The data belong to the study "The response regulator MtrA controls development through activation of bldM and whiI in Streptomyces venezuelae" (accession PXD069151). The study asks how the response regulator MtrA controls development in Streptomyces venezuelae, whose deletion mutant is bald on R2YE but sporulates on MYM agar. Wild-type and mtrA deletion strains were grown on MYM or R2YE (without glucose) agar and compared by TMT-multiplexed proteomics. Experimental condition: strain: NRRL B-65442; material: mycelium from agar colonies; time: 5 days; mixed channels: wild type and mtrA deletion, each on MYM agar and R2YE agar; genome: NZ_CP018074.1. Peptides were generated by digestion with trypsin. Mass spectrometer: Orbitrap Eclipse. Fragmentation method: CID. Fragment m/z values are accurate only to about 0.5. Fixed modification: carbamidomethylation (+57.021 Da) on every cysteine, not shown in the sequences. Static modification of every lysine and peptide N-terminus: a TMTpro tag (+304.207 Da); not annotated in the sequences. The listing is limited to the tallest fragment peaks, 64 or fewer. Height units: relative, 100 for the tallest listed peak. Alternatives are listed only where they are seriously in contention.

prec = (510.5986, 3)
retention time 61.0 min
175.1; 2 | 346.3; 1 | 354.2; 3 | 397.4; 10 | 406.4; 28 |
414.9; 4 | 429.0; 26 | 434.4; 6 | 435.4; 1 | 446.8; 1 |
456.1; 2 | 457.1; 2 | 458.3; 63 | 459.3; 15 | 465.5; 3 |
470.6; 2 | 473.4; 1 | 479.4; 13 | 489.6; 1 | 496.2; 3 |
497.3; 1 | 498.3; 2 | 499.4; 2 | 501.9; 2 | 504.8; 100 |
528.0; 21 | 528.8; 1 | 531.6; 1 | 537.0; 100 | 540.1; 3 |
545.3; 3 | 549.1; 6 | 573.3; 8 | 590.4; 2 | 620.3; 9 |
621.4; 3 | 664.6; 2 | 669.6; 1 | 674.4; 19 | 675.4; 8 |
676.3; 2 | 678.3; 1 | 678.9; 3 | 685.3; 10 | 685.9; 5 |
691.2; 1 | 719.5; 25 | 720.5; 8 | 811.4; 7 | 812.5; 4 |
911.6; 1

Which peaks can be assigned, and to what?
175.1 [y1]; 397.4 [y6-H2O^2]; 406.4 [y6^2]; 429.0 [b4^2]; 434.4 [b1]; 435.4 [b1+i]; 458.3 [y3]; 459.3 [y3+i]; 479.4 [b5^2]; 504.8 [prec-H2O^3]; 528.0 [b6-H2O^2]; 537.0 [b6^2]; 573.3 [y4]; 620.3 [b2]; 621.4 [b2+i]; 674.4 [y5]; 675.4 [y5+i]; 719.5 [b3]; 720.5 [b3+i]; 811.4 [y6]; 812.5 [y6+i]

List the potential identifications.
EWVHTDPWR
Confidence: near certain, 99%